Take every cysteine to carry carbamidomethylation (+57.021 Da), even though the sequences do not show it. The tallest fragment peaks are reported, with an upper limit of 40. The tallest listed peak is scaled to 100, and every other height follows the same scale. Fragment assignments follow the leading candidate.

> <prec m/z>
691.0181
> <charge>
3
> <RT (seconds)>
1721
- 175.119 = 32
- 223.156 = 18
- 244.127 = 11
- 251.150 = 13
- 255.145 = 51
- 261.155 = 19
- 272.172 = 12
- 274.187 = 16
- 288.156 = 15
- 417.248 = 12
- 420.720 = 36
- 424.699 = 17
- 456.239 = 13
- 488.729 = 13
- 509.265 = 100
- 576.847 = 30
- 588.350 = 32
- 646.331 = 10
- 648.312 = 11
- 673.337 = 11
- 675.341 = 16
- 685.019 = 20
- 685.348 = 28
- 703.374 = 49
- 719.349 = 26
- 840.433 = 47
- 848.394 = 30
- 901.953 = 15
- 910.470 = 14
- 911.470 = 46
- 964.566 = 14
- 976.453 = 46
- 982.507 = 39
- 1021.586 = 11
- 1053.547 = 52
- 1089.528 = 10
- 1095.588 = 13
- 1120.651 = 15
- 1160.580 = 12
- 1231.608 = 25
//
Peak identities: y6+ 703.37, y7+ 840.43, b9+ 976.45, y8+ 911.47, y9+ 982.51, y7++ 420.72, y5+ 588.35, y1+ 175.12, b8+ 848.39, prec-NH3+++ 685.35, b7+ 719.35, b12+ 1231.61, prec-H2O+++ 685.02, b8++ 424.70, y10+ 1095.59, y8++ 456.24, b9++ 488.73, b11+ 1160.58, b6+ 648.31, b10+ 1089.53
Best match: TRASMTAEQLAAHDATLQR
P(correct): 99%
Molecular formula: C84H143N29O30S
Theoretical neutral mass: 2070.0276 Da
Precursor error: +2.3 ppm
Matched intensity: 55%
Cleavages seen: 10 of 18
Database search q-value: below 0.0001
Organism: Frankia alni

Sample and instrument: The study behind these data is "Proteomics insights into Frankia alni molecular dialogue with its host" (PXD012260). Sampled organism(s): Frankia alni ACN14a. Recorded for this sample: strain: ACN14a. Digestion protease: trypsin. MS/MS acquired on Q Exactive.